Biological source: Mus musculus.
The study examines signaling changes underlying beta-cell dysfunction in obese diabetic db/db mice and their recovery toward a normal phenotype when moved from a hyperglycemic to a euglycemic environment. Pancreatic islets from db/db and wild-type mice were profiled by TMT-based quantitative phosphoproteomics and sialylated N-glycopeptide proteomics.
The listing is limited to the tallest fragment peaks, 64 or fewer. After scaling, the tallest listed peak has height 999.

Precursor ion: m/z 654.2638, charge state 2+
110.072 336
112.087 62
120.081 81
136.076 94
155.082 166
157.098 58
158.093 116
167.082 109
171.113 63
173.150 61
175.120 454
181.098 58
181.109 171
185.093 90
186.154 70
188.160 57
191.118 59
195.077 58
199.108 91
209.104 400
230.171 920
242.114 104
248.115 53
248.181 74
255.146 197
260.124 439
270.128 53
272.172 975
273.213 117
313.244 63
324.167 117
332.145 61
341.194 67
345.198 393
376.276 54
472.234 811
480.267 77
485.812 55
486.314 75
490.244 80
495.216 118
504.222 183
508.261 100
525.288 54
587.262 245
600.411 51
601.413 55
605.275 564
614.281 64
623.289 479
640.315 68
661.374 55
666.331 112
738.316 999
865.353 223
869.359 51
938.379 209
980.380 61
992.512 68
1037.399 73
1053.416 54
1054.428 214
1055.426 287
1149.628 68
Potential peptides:
- [+229.1629]-DYDDMS[+79.9663]PR 0.70
- [+229.1629]-DYDN[+0.9840]MS[+79.9663]PR 0.20
Precursor neutral mass: 1306.513 Da
Marked peaks under the best match:
* 112.087 = immonium R-NH3
* 136.076 = immonium Y
* 158.093 = y_1-NH3
* 175.120 = y_1
* 230.171 = cleaved tag
* 255.146 = y_2-NH3
* 272.172 = y_2
* 341.194 = y_3-H3PO4
* 345.198 = b_1
* 472.234 = y_4-H3PO4
* 480.267 = a_2
* 508.261 = b_2
* 587.262 = y_5-H3PO4
* 605.275 = prec-H3PO4^2+
* 623.289 = b_3
* 738.316 = b_4
* 865.353 = y_7-H3PO4
* 869.359 = b_5
* 938.379 = b_6-H3PO4